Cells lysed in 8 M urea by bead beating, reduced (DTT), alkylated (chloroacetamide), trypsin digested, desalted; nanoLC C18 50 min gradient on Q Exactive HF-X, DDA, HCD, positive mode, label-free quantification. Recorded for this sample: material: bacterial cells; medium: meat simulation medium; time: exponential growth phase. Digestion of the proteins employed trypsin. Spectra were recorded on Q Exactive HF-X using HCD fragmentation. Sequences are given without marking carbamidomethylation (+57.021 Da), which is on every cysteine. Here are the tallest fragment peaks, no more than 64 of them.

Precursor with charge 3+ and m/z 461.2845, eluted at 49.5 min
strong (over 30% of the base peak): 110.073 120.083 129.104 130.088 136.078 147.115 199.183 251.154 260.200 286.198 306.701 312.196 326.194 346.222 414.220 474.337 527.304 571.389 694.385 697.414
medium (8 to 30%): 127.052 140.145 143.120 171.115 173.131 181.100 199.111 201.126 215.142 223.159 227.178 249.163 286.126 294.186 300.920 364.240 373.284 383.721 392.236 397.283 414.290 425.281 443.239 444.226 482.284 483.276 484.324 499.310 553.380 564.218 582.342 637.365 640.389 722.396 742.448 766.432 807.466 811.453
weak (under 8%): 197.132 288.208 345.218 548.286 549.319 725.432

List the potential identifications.
YLHLIGNPTLIK
Confidence in the match: almost certain
Other candidates: none found

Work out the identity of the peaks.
[(110.07, "Imm-H"), (129.10, "y1-H2O"), (130.09, "y1-NH3"), (136.08, "Imm-Y"), (143.12, "int IG-CO"), (147.12, "y1"), (171.12, "int IG"), (181.10, "int PT-H2O"), (197.13, "int TL-H2O"), (199.11, "int PT"), (199.18, "int LI-CO"), (215.14, "int TL"), (223.16, "int LH-CO"), (227.18, "int LI"), (249.16, "a2"), (251.15, "int LH"), (260.20, "y2"), (286.20, "y5²⁺"), (294.19, "int PTL-H2O"), (312.20, "int PTL"), (364.24, "int LHL"), (373.28, "y3"), (414.22, "b3"), (425.28, "int PTLI"), (474.34, "y4"), (499.31, "a4"), (527.30, "b4"), (553.38, "y5-H2O"), (571.39, "y5"), (640.39, "b5"), (697.41, "b6"), (725.43, "y7-NH3"), (742.45, "y7"), (811.45, "b7")]